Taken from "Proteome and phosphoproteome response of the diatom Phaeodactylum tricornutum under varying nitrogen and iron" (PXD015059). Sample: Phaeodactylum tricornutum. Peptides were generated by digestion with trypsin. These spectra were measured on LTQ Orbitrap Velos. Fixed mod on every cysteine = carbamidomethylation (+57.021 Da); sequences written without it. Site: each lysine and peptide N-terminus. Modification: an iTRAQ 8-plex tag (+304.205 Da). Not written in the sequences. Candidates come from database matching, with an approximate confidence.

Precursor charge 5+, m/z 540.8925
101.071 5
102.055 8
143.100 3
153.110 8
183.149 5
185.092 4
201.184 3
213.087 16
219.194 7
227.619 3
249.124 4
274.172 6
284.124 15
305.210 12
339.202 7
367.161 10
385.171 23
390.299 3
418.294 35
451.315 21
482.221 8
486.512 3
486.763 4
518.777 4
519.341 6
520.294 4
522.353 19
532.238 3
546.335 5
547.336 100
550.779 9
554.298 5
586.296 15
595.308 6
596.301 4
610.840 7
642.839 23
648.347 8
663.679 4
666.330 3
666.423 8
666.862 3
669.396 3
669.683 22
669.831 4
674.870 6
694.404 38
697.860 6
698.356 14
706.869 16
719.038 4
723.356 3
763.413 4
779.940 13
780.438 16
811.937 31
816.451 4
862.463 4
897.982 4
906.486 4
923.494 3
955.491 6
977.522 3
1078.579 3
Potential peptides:
- IEFPDATPLQIAHM(ox)FM(ox)AK	very high
Modifications: oxidation on M14 and oxidation on M16 | Formula: C109[13C]14H194N28[15N]2O33S2 | Monoisotopic mass: 2699.4276 Da | Precursor error: -0.6 ppm | Matched intensity: 83% | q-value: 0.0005 | Measured neutral mass: 2699.426 Da
Peaks accounted for:
ion	m/z
y1+	451.315
y2+	522.353
y3+	669.396
y4+	816.451
y6++	550.779
y7++	586.296
y8++	642.839
y9++	706.869
y10++	763.413
y11++	811.937
y12++	862.463
y13++	897.982
y14++	955.491
y15+++	669.683
b1+	418.294
b2+	547.336
b3+	694.404
b5+	906.486
b6+	977.522
b7+	1078.579
y6-CH4SO++	518.777
y7-CH4SO++	554.298
y8-CH4SO++	610.840
y9-CH4SO++	674.870
y9-NH3++	698.356
y11-CH4SO++	779.940
y14-CH4SO++	923.494
a1+	390.299
a2+	519.341
a3+	666.423
internal PD-CO	185.092
internal PD	213.087
internal PDA	284.124
internal PLQ	339.202
internal PDAT	385.171
internal PDATP	482.221
internal PDATPL	595.308
imm. Q	101.071
imm. E	102.055
cleaved tag	305.210
y11-CH4SO++ iso1	780.438